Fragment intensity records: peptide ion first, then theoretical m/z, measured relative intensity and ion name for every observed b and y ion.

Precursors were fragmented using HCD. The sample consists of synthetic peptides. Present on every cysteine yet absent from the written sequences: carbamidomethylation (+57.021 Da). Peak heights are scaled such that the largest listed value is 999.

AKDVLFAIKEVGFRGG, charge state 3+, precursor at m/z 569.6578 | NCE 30
• 1180.647 — 50 (y11+)
• 1033.579 — 90 (y10+)
• 962.542 — 100 (y9+)
• 858.508 — 70 (b8+)
• 849.458 — 260 (y8+)
• 818.464 — 30 (y15++)
• 754.417 — 999 (y14++)
• 745.424 — 120 (b7+)
• 721.363 — 440 (y7+)
• 696.904 — 180 (y13++)
• 674.387 — 60 (b6+)
• 647.369 — 240 (y12++)
• 592.320 — 250 (y6+)
• 590.827 — 190 (y11++)
• 558.327 — 80 (b10++)
• 527.319 — 40 (b5+)
• 517.293 — 70 (y10++)
• 493.252 — 280 (y5+)
• 481.775 — 50 (y9++)
• 436.230 — 30 (y4+)
• 425.233 — 150 (y8++)
• 414.235 — 40 (b4+)
• 315.166 — 90 (b3+)
• 289.162 — 20 (y3+)
• 200.139 — 170 (b2+)

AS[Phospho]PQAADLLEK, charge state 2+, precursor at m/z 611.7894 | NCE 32
• 984.536 — 80 (y9+)
• 887.483 — 609 (y8+)
• 759.425 — 999 (y7+)
• 688.388 — 460 (y6+)
• 617.350 — 190 (y5+)
• 502.324 — 190 (y4+)
• 492.772 — 470 (y9++)
• 389.239 — 100 (y3+)
• 276.155 — 180 (y2+)
• 239.043 — 30 (b2+)
• 147.113 — 240 (y1+)

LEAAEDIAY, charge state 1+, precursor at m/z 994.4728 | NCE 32
• 813.399 — 40 (b8+)
• 742.362 — 70 (b7+)
• 629.278 — 719 (b6+)
• 514.251 — 150 (b5+)
• 385.208 — 430 (b4+)
• 314.171 — 999 (b3+)
• 253.118 — 70 (y2+)
• 243.134 — 759 (b2+)
• 182.081 — 50 (y1+)

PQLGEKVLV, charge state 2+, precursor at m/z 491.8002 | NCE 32
• 885.540 — 60 (y8+)
• 865.514 — 50 (b8+)
• 757.482 — 240 (y7+)
• 752.430 — 240 (b7+)
• 653.362 — 320 (b6+)
• 644.398 — 150 (y6+)
• 587.376 — 30 (y5+)
• 525.267 — 210 (b5+)
• 458.334 — 60 (y4+)
• 433.261 — 170 (b8++)
• 396.224 — 110 (b4+)
• 376.719 — 170 (b7++)
• 339.203 — 240 (b3+)
• 327.184 — 30 (b6++)
• 231.170 — 370 (y2+)
• 226.119 — 999 (b2+)
• 118.086 — 180 (y1+)

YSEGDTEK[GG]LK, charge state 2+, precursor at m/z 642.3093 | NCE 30
• 1137.506 — 30 (b9+)
• 1120.548 — 579 (y9+)
• 1033.516 — 739 (y8+)
• 1024.422 — 30 (b8+)
• 904.473 — 999 (y7+)
• 847.452 — 240 (y6+)
• 782.284 — 20 (b7+)
• 732.425 — 400 (y5+)
• 653.241 — 10 (b6+)
• 631.377 — 190 (y4+)
• 560.778 — 280 (y9++)
• 552.194 — 50 (b5+)
• 517.262 — 130 (y8++)
• 502.335 — 250 (y3+)
• 452.740 — 40 (y7++)
• 437.167 — 30 (b4+)
• 424.230 — 10 (y6++)
• 380.145 — 40 (b3+)
• 366.716 — 30 (y5++)
• 260.197 — 140 (y2+)
• 251.103 — 539 (b2+)
• 147.113 — 180 (y1+)

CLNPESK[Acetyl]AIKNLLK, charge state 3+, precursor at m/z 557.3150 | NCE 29
• 1056.678 — 60 (y9+)
• 969.646 — 10 (y8+)
• 799.540 — 60 (y7+)
• 762.416 — 30 (b13++)
• 755.454 — 70 (y13++)
• 728.503 — 30 (y6+)
• 698.912 — 859 (y12++)
• 641.890 — 999 (y11++)
• 615.419 — 50 (y5+)
• 593.364 — 50 (y10++)
• 528.842 — 60 (y9++)
• 487.324 — 40 (y4+)
• 388.165 — 130 (b3+)
• 274.122 — 180 (b2+)
• 260.197 — 40 (y2+)
• 147.113 — 100 (y1+)

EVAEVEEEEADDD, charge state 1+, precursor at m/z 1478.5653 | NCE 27
• 1115.474 — 340 (b10+)
• 1044.437 — 599 (b9+)
• 915.394 — 629 (b8+)
• 786.352 — 859 (b7+)
• 657.309 — 519 (b6+)
• 528.266 — 619 (b5+)
• 429.198 — 999 (b4+)
• 300.155 — 599 (b3+)
• 229.118 — 240 (b2+)

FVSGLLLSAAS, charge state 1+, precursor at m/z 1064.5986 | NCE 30
• 888.519 — 70 (b9+)
• 818.462 — 50 (y9+)
• 817.482 — 70 (b8+)
• 730.450 — 310 (b7+)
• 617.366 — 999 (b6+)
• 561.324 — 60 (y6+)
• 504.282 — 839 (b5+)
• 448.240 — 60 (y5+)
• 391.198 — 160 (b4+)
• 335.156 — 50 (y4+)
• 334.176 — 110 (b3+)
• 247.144 — 170 (b2+)
• 177.087 — 40 (y2+)

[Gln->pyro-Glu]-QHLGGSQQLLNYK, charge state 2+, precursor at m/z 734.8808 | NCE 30
• 1322.649 — 30 (b12+)
• 1220.663 — 220 (y11+)
• 1159.585 — 130 (b11+)
• 1107.579 — 509 (y10+)
• 1050.558 — 160 (y9+)
• 1045.542 — 140 (b10+)
• 993.536 — 80 (y8+)
• 932.458 — 230 (b9+)
• 906.504 — 60 (y7+)
• 819.374 — 210 (b8+)
• 778.446 — 80 (y6+)
• 691.316 — 70 (b7+)
• 661.828 — 20 (b12++)
• 650.387 — 100 (y5+)
• 610.835 — 30 (y11++)
• 580.296 — 20 (b11++)
• 563.257 — 50 (b6+)
• 537.303 — 180 (y4+)
• 476.225 — 110 (b5+)
• 466.733 — 20 (b9++)
• 424.219 — 300 (y3+)
• 419.204 — 150 (b4+)
• 410.191 — 20 (b8++)
• 362.182 — 330 (b3+)
• 310.176 — 210 (y2+)
• 249.098 — 999 (b2+)
• 147.113 — 100 (y1+)

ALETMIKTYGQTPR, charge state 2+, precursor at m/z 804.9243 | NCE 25
• 1194.630 — 217 (y10+)
• 1063.589 — 521 (y9+)
• 1051.549 — 87 (b9+)
• 950.505 — 999 (y8+)
• 888.486 — 130 (b8+)
• 822.410 — 956 (y7+)
• 769.406 — 87 (y13++)
• 721.363 — 391 (y6+)
• 712.864 — 478 (y12++)
• 659.343 — 391 (b6+)
• 648.342 — 608 (y11++)
• 558.299 — 434 (y5+)
• 546.259 — 478 (b5+)
• 415.219 — 261 (b4+)
• 314.171 — 87 (b3+)
• 272.172 — 130 (y2+)
• 185.128 — 87 (b2+)